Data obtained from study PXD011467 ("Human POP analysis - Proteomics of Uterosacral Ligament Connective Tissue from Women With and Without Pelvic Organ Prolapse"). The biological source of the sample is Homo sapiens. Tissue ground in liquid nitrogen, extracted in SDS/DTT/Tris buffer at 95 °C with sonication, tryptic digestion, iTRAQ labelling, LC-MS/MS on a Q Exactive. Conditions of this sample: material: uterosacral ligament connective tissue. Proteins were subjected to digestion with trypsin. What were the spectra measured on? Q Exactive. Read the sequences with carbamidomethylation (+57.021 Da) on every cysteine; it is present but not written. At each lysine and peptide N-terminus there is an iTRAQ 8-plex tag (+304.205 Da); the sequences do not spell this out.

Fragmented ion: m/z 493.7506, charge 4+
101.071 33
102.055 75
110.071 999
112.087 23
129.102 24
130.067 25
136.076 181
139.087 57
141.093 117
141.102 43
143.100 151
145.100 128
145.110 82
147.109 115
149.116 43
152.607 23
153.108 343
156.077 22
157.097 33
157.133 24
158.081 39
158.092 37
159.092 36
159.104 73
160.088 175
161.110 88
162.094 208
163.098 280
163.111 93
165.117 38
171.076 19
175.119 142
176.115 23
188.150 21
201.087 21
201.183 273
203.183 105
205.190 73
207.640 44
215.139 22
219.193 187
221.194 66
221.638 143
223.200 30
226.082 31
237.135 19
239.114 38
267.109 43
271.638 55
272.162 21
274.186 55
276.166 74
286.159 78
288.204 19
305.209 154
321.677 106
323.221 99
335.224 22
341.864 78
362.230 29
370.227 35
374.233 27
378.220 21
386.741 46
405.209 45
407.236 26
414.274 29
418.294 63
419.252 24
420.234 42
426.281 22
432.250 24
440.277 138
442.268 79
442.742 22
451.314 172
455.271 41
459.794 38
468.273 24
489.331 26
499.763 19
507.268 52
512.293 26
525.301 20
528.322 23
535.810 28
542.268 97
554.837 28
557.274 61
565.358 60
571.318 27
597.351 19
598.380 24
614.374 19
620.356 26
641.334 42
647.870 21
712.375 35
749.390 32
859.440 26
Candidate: HEALENDFAVHETR
Estimated confidence: almost certain, 99%
Calculated monoisotopic mass: 1970.9753 Da
Precursor error: -1.0 ppm
Intensity explained: 31%
Cleavages seen: 13 of 13
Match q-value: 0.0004
Protein: Spectrin alpha chain, erythrocytic 1 (SPTA1, P02549)
Neutral mass: 1970.973 Da
What each peak is: 175.12 y1 | 276.17 y2 | 405.21 y3 | 542.27 y4 | 271.64 y4 2+ | 641.33 y5 | 712.38 y6 | 859.44 y7 | 442.27 b1 | 221.64 b1 2+ | 571.32 b2 | 286.16 b2 2+ | 321.68 b3 2+ | 378.22 b4 2+ | 442.74 b5 2+ | 499.76 b6 2+ | 557.27 b7 2+ | 158.09 y1-NH3 | 414.27 a1 | 102.06 imm. E | 110.07 imm. H | 112.09 imm. R-NH3